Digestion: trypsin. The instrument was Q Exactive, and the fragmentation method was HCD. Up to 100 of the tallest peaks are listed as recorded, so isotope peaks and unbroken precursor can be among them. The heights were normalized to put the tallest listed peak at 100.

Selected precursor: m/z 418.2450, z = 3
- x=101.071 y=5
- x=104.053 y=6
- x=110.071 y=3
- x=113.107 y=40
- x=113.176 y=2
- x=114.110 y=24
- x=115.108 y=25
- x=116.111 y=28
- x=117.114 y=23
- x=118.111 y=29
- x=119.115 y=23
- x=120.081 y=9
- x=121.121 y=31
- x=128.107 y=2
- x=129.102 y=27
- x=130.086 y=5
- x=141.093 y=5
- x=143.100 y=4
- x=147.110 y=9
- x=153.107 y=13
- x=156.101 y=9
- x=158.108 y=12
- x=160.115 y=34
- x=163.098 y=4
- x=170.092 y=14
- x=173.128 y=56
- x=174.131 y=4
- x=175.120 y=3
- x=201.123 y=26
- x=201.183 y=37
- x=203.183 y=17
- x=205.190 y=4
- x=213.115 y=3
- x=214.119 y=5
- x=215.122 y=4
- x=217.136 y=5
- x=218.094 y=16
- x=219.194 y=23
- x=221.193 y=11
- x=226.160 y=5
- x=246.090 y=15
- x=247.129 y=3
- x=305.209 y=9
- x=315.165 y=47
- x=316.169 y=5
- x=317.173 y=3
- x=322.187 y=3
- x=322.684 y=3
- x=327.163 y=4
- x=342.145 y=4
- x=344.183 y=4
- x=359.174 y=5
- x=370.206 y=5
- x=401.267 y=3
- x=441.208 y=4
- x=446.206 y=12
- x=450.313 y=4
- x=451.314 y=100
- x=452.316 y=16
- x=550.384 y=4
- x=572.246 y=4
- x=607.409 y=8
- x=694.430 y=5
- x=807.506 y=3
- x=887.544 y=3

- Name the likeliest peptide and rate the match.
  TVNMLSGVK[iTRAQ8plex]
ID confidence: 0.99
Next best: -

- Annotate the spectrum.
  y1+ at 451.31, y1++ at 226.16, y2+ at 550.38, y3+ at 607.41, y4+ at 694.43, y5+ at 807.51, b2+ at 201.12, b3+ at 315.17, b4+ at 446.21, a2+ at 173.13, internal VN at 214.12, internal NM-CO at 218.09, internal NM at 246.09, internal NML at 359.17, imm. M at 104.05, tag ion at 305.21, reporter ion at 113.11, reporter ion at 114.11, reporter ion at 115.11, reporter ion at 116.11, reporter ion at 117.11, reporter ion at 118.11, reporter ion at 119.12, reporter ion at 121.12, a2+ isotope at 174.13, b3+ isotope at 316.17, y1+ isotope at 452.32

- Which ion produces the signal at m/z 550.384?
  m/z 550.384 is labelled y2+, which refers to the last 2 residues (VK), charge 1+.

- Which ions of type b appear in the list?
  b2, b3 and b4.

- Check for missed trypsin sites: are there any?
  None were missed.